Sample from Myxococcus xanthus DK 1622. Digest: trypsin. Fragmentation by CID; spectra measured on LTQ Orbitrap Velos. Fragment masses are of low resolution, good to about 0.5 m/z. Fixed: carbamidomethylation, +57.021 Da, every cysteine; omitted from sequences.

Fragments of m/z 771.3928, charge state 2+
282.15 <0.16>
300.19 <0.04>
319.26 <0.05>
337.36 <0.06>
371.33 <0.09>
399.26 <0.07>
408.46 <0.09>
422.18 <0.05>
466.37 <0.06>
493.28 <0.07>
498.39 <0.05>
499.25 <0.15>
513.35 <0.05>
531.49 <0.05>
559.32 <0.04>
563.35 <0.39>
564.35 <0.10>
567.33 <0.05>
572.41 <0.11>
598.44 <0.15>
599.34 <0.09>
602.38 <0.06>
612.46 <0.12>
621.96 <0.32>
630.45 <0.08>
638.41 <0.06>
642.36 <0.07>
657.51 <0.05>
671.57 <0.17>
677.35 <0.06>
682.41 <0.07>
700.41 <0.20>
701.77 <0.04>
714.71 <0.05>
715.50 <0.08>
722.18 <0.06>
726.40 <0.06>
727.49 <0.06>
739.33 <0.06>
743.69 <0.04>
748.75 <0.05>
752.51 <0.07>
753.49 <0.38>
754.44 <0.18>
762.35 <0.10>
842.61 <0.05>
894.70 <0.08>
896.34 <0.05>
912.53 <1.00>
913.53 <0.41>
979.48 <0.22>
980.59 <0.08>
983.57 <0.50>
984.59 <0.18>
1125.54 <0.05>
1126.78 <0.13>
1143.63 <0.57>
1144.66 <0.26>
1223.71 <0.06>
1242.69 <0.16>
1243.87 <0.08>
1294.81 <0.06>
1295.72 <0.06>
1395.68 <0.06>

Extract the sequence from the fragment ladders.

The precursor at m/z 771.3928, charge 2+, has a neutral mass of 1540.771 Da.

y series, reading in from the C-terminus, initial value water plus a proton (19.018):
y(n) 319.26: +300.24 = a gap that could be H + Y, or N + W
y(n) 466.37: +147.11 = F
y(n) 563.35: +96.98 = P
y(n) 700.41: +137.06 = H
y(n) 912.53: +212.12 = a gap that could be D + P, or L/I + V
y(n) 983.57: +71.04 = A
y(n) 1143.63: +160.06 = C(+57.02)
y(n) 1242.69: +99.06 = V
Taking the last y ion from MH+ leaves 299.09 = a gap that could be L/I + W

b series from the N-terminal end, starting value H+ (1.007):
b(n) 300.19: +299.18 = a gap that could be L/I + W
b(n) 559.32: +259.13 = a gap that could be C(+57.02) + V, or K/Q + M
b(n) 630.45: +71.13 = A
b(n) 842.61: +212.16 = a gap that could be D + P, or L/I + V
b(n) 979.48: +136.87 = H
b(n) 1223.71: +244.23 = a gap that could be D + E, or F + P, or L/I + M, or M(+15.99) + P
b(n) 1294.81: +71.10 = A
b(n) 1395.68: +100.87 = T
Remaining mass between the last b ion and MH+ - H2O: 128.09 = K/Q

These steps get as far as <gap 299.18>VCA<gap 212.16>HPFAT(K/Q), leaving the gaps open.

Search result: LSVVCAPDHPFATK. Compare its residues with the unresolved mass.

Gap 299.18 -> LSV (299.185)
Gap 212.16 -> PD (212.080)
The whole peptide comes to 1540.771 Da, against 1540.771 measured.

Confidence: high
Fragment matches: 282.15 (b3-H2O) | 300.19 (b3) | 319.26 (y3) | 371.33 (a4) | 408.46 (y7++) | 466.37 (y4) | 531.49 (a5) | 559.32 (b5) | 563.35 (y5) | 564.35 (y5 isotope) | 572.41 (y10++) | 602.38 (a6) | 612.46 (b6-H2O or b11++) | 621.96 (y11++) | 630.45 (b6) | 671.57 (y12++) | 682.41 (y6-H2O) | 700.41 (y6) | 762.35 (precursor-H2O++) | 842.61 (b8) | 912.53 (y8) | 913.53 (y8 isotope) | 979.48 (b9) | 980.59 (b9 isotope) | 983.57 (y9) | 984.59 (y9 isotope) | 1125.54 (y10-H2O) | 1143.63 (y10) | 1144.66 (y10 isotope) | 1223.71 (b11) | 1242.69 (y11) | 1243.87 (y11 isotope) | 1294.81 (b12) | 1395.68 (b13)